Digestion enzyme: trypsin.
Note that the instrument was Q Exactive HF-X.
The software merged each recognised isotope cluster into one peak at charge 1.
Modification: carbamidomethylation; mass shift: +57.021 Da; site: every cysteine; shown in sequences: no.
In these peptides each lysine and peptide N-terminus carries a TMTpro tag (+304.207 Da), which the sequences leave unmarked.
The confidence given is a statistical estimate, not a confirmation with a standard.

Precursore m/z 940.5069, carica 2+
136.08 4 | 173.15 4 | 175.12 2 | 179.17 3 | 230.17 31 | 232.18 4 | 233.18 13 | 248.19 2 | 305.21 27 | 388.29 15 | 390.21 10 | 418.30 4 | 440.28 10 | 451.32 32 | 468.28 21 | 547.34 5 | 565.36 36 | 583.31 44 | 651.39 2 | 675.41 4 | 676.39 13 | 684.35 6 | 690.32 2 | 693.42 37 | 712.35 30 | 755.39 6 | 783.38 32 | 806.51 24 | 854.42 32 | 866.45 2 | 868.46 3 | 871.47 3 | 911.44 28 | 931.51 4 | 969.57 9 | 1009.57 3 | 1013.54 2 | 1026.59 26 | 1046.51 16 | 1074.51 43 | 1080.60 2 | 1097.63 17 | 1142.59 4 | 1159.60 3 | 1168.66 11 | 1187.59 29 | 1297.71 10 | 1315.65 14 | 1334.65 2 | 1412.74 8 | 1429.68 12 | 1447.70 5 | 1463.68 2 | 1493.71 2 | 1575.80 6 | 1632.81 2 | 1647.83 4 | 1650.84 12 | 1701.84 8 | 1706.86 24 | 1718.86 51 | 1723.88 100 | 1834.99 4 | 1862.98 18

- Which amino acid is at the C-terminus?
  The residue is lysine (K).

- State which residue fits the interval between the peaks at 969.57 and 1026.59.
  Taking the difference yields 57.02, in agreement with glycine (G), residue mass 57.02.

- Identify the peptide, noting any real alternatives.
  YDEAAGYIQNK
Confidence: almost certain
Not ruled out: nothing close

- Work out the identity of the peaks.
  136.08: imm Y; 305.21: intact tag; 440.28: a1; 451.32: y1; 468.28: b1; 565.36: y2; 583.31: b2; 675.41: y3-H2O; 676.39: y3-NH3; 684.35: a3; 693.42: y3; 712.35: b3; 755.39: a4; 783.38: b4; 806.51: y4; 854.42: b5; 911.44: b6; 931.51: p-H2O 2+; 969.57: y5; 1009.57: y6-NH3; 1026.59: y6; 1046.51: a7; 1074.51: b7; 1080.60: y7-NH3; 1097.63: y7; 1159.60: a8; 1168.66: y8; 1187.59: b8; 1297.71: y9; 1315.65: b9; 1412.74: y10; 1429.68: b10

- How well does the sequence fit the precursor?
  Error in ppm: +1.0 (calculated m/z 940.5059).

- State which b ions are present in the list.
  b1, b2, b3, b4, b5, b6, b7, b8, b9 and b10.